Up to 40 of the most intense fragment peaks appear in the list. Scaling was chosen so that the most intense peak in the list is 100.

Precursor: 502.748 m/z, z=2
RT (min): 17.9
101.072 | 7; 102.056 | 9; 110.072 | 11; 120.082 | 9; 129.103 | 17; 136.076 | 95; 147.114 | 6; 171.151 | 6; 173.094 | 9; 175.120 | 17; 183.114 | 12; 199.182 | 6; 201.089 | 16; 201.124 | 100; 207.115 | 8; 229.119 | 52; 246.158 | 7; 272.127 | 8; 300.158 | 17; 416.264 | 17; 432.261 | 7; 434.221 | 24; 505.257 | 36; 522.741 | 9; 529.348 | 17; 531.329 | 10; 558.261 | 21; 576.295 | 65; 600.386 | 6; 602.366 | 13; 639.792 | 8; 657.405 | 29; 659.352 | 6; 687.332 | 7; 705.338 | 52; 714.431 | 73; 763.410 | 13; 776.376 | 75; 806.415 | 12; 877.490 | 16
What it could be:
1) DLAEAAGMAR (confidence 99%)
PTMs: none
Molecular formula: C40H69N13O15S
Calculated mass: 1003.4757 Da
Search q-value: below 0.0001
Protein: Histidinol-phosphatase (DEACI_0229, A0A8S0Y090)
Position in protein: 223-232
Stretches of unproven order: D1-L2, G7-M8
Fragment annotation: immonium E 102.056 | AE-CO internal 173.094 | y1 175.120 | AE internal 201.089 | a2 201.124 | b2 229.119 | y2 246.158 | AEA internal 272.127 | b3 300.158 | y4 434.221 | y5 505.257 | y6 576.295 | y7-H2O 687.332 | y7 705.338 | y8 776.376
Another precursor seems to contribute: GAYGGALGIAR, charge 2, m/z 503.28; its peaks: y4 416.264 | y5 529.348 | y6 600.386 | y7 657.405 | y8 714.431 | y9 877.490

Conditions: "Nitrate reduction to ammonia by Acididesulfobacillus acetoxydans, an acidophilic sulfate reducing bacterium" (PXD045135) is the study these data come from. The sample analysed here came from Acididesulfobacillus acetoxydans. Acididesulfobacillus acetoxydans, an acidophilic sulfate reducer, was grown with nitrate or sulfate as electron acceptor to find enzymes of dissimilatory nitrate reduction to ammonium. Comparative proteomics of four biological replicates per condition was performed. Experimental condition: strain: DSM 29876; material: cells; medium: anoxic basal medium with glycerol and yeast extract; time: mid-exponential phase; treatment: nitrate as electron acceptor (20 mM nitrate). The digesting enzyme was trypsin. The instrument in this experiment was Orbitrap Exploris 480; ions were fragmented by HCD.